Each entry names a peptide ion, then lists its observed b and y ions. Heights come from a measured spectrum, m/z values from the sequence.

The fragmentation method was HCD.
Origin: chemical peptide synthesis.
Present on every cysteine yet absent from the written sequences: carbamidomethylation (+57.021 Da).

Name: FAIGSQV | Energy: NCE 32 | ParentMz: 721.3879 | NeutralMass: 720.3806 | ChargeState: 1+
m/z	Height	ion
118.086	2	y1
219.113	100	b2
246.145	50	y2
332.197	18	b3
333.177	25	y3
389.218	21	b4
390.198	19	y4
476.250	11	b5
503.282	44	y5
574.320	4	y6
604.309	11	b6

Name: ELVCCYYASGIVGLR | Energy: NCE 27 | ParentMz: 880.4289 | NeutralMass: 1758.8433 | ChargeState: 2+
m/z	Height	ion
175.119	14	y1
243.134	65	b2
342.202	15	b3
345.224	40	y3
444.293	33	y4
502.233	4	b4
614.398	29	y6
662.264	5	b5
701.430	62	y7
709.831	42	y12++
759.366	9	y13++
772.468	84	y8
825.327	9	b6
935.531	100	y9
988.390	4	b7
1059.427	4	b8
1098.594	70	y10
1258.625	83	y11
1316.565	4	b11
1418.656	89	y12
1517.724	12	y13

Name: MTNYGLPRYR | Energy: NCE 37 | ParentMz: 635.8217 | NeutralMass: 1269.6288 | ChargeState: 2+
m/z	Height	ion
175.119	94	y1
233.095	69	b2
338.182	30	y2
347.138	43	b3
352.714	9	y5++
381.224	19	y6++
462.756	39	y7++
494.283	4	y3
510.202	6	b4
519.778	61	y8++
567.223	7	b5
570.301	100	y9++
591.336	57	y4
680.307	2	b6
704.420	9	y5
761.442	61	y6
924.505	24	y7
1038.548	28	y8
1096.524	7	b9
1139.596	11	y9

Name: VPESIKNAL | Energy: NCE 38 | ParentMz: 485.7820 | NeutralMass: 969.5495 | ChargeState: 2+
m/z	Height	ion
132.102	60	y1
197.128	48	b2
203.139	32	y2
317.182	15	y3
326.171	32	b3
413.203	10	b4
436.248	89	y8++
445.277	100	y4
558.361	16	y5
645.393	68	y6
654.382	8	b6
768.425	6	b7
774.436	58	y7
871.488	16	y8

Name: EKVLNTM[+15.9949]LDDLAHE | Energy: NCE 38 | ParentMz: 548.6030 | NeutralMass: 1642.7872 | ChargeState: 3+
m/z	Height	ion
148.060	18	y1
258.145	10	b2
285.119	100	y2
356.156	29	y3
357.213	16	b3
469.241	15	y4
470.297	3	b4
584.267	18	y5
685.388	8	b6
699.294	33	y6
812.378	28	y7
832.423	3	b7
959.414	2	y8

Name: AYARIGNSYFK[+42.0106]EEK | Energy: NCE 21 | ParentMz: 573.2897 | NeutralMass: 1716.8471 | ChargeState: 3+
m/z	Height	ion
147.113	3	y1
235.108	15	b2
276.155	2	y2
288.155	1	y4++
306.145	1	b3
361.690	8	y5++
373.701	3	b7++
405.198	3	y3
417.217	8	b8++
443.221	6	y6++
462.246	2	b4
486.737	5	y7++
498.749	5	b9++
572.283	2	b10++
575.304	17	y4
628.812	1	y10++
632.352	3	b6
657.336	1	b11++
706.862	6	y11++
721.857	1	b12++
722.372	54	y5
742.381	100	y12++
746.394	8	b7
823.912	15	y13++
833.426	15	b8
885.435	13	y6
972.467	3	y7
996.490	6	b9
1143.558	1	b10

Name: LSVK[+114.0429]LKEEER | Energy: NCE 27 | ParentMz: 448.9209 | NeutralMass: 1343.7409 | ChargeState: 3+
m/z	Height	ion
175.119	5	y1
201.123	7	b2
304.162	2	y2
402.217	3	y6++
433.204	2	y3
523.285	25	y7++
542.330	2	b4
562.247	9	y4
572.820	46	y8++
616.336	100	y9++
690.342	6	y5
803.426	8	y6
1045.564	2	y7

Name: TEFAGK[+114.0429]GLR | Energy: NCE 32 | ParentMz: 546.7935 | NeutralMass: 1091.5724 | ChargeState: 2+
m/z	Height	ion
175.119	12	y1
231.098	57	b2
288.203	2	y2
322.696	3	y5++
345.224	12	y3
358.214	4	y6++
378.166	14	b3
431.748	17	y7++
449.203	2	b4
496.270	1	y8++
587.362	7	y4
644.384	55	y5
715.421	63	y6
862.489	100	y7
991.532	4	y8

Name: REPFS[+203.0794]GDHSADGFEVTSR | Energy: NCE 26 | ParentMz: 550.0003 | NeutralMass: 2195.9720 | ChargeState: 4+
m/z	Height	ion
175.119	14	y1
231.637	20	y4++
262.151	22	y2
363.199	93	y3
462.267	100	y4
591.310	52	y5
603.281	14	y11++
689.305	7	y13++
730.308	47	b12++
795.400	16	y7
803.842	42	b13++
868.363	58	b14++
910.427	9	y8
981.464	6	y9
1068.496	7	y10

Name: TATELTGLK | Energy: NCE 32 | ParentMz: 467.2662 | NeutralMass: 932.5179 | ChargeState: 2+
m/z	Height	ion
147.113	14	y1
173.092	60	b2
260.197	5	y2
274.140	4	b3
317.218	20	y3
381.224	5	y7++
418.266	29	y4
531.350	39	y5
660.393	29	y6
761.440	100	y7
832.477	14	y8

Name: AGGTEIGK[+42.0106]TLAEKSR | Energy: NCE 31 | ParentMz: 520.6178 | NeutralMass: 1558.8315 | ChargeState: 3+
m/z	Height	ion
129.066	17	b2
175.119	3	y1
186.087	7	b3
262.151	6	y2
287.135	5	b4
295.666	3	y5++
352.208	2	y6++
390.246	10	y3
402.732	8	y7++
416.178	5	b5
487.785	12	y8++
516.296	100	y9++
519.289	14	y4
521.282	1	b11++
529.262	1	b6
572.838	87	y10++
590.326	33	y5
637.359	41	y11++
687.883	14	y12++
703.410	22	y6
716.394	30	y13++
744.904	43	y14++
804.457	41	y7
974.563	6	y8
1031.584	29	y9
1144.668	5	y10

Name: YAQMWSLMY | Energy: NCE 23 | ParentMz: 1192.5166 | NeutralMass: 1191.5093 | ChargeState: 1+
m/z	Height	ion
235.108	2	b2
313.122	2	y2
363.166	19	b3
426.206	2	y3
494.207	21	b4
513.238	3	y4
680.286	64	b5
699.317	29	y5
767.318	42	b6
830.358	13	y6
880.402	87	b7
958.416	10	y7
1011.443	100	b8

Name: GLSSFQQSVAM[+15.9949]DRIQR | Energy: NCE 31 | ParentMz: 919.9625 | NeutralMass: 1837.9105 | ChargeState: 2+
m/z	Height	ion
171.113	14	b2
175.119	79	y1
258.145	14	b3
303.178	14	y2
416.262	36	y3
492.245	7	b5
572.363	100	y4
620.304	14	b6
674.344	14	y11++
687.390	7	y5
748.362	14	b7
835.394	14	b8
934.463	7	b9

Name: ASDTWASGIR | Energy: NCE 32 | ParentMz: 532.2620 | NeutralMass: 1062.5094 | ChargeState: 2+
m/z	Height	ion
159.076	16	b2
175.119	10	y1
274.103	8	b3
288.203	2	y2
345.190	2	y6++
345.224	10	y3
375.151	15	b4
395.714	2	y7++
432.257	39	y4
503.294	100	y5
561.230	2	b5
689.373	67	y6
790.421	29	y7
905.448	29	y8
992.480	6	y9